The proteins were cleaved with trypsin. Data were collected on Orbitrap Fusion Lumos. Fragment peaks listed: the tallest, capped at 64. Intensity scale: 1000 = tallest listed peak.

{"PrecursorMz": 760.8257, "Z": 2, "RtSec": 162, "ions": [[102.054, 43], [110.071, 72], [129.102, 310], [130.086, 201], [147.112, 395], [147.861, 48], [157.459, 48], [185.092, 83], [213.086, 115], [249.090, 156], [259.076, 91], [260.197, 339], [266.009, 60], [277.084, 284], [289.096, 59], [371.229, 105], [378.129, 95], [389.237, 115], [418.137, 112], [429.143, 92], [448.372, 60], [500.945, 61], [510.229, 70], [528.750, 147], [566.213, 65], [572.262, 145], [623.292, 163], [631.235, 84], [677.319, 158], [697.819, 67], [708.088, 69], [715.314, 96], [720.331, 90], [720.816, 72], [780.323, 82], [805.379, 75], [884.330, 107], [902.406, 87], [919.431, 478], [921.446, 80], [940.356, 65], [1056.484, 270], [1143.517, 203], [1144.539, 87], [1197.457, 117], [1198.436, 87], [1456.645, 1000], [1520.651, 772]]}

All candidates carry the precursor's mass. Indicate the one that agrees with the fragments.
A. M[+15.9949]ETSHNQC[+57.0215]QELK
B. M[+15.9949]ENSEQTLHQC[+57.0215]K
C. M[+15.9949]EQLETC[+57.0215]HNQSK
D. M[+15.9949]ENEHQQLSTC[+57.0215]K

Candidate A, M[+15.9949]ETSHNQC[+57.0215]QELK. Series b and y, matched ions: 13 for A, 3 for B, 2 for C and 2 for D.

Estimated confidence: 99%
Annotated peaks: 147.112 y1, 260.197 y2, 389.237 y3, 677.319 y5, 805.379 y6, 919.431 y7, 1056.484 y8, 528.750 y8++, 1143.517 y9, 572.262 y9++, 277.084 b2, 378.129 b3, 631.235 b10++, 129.102 y1-H2O, 130.086 y1-NH3, 371.229 y3-H2O, 902.406 y7-NH3, 213.086 b2-CH4SO, 259.076 b2-H2O, 780.323 b7-CH4SO, 940.356 b8-CH4SO, 1197.457 b10-CH4SO, 249.090 a2, 289.096 int QC[+57.0215], 418.137 int C[+57.0215]QE, 102.054 imm(E), 110.071 imm(H)